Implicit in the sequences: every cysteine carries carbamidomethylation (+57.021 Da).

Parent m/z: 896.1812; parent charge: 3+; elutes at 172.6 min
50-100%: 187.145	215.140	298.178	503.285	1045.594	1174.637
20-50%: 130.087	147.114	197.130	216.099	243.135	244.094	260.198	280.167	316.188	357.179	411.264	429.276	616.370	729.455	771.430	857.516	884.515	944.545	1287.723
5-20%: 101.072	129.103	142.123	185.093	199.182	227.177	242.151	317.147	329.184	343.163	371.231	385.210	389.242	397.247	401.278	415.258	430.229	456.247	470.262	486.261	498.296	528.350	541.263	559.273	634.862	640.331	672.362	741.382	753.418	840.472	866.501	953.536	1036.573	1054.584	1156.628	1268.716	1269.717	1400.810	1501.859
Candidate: ITTIVDQISTLTLLETSQLINELK
ID confidence: secure
PTMs: none
Elemental formula: C119H208N28O41
Precursor error: +6.2 ppm
Matched intensity: 87%
Fragment ions: 101.072 (immonium Q), 129.103 (y1-H2O), 130.087 (y1-NH3), 147.114 (y1), 187.145 (a2), 197.130 (b2-H2O), 199.182 (internal-LL-CO), 215.140 (b2), 216.099 (internal-SQ), 227.177 (internal-LL), 242.151 (internal-QI), 243.135 (internal-LE), 244.094 (internal-DQ), 260.198 (y2), 298.178 (b3-H2O), 316.188 (b3), 317.147 (internal-TSQ), 329.184 (internal-QIS), 343.163 (internal-VDQ), 357.179 (internal-DQI), 371.231 (y3-H2O), 389.242 (y3), 401.278 (a4), 411.264 (b4-H2O), 415.258 (internal-TTIV), 429.276 (b4), 430.229 (internal-QIST), 456.247 (internal-IVDQ), 470.262 (internal-LINE), 486.261 (y4-NH3), 503.285 (y4), 616.370 (y5), 729.455 (y6), 753.418 (b7-H2O), 771.430 (b7), 857.516 (y7), 866.501 (b8-H2O), 884.515 (b8), 944.545 (y8), 953.536 (b9-H2O), 1045.594 (y9), 1054.584 (b10-H2O), 1156.628 (y10-H2O), 1174.637 (y10), 1268.716 (b12-H2O), 1269.717 (b12-H2O iso1), 1287.723 (y11), 1400.810 (y12), 1501.859 (y13)

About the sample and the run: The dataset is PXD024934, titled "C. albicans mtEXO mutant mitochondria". The sample comes from Candida albicans. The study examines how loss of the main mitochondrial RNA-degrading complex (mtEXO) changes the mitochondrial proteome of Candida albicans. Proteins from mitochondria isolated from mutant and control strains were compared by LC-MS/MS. Sample details: material: isolated mitochondria; extract: FASP trypsin digest. The digest was prepared with trypsin. Acquisition details: instrument LTQ Orbitrap Elite, fragmentation HCD.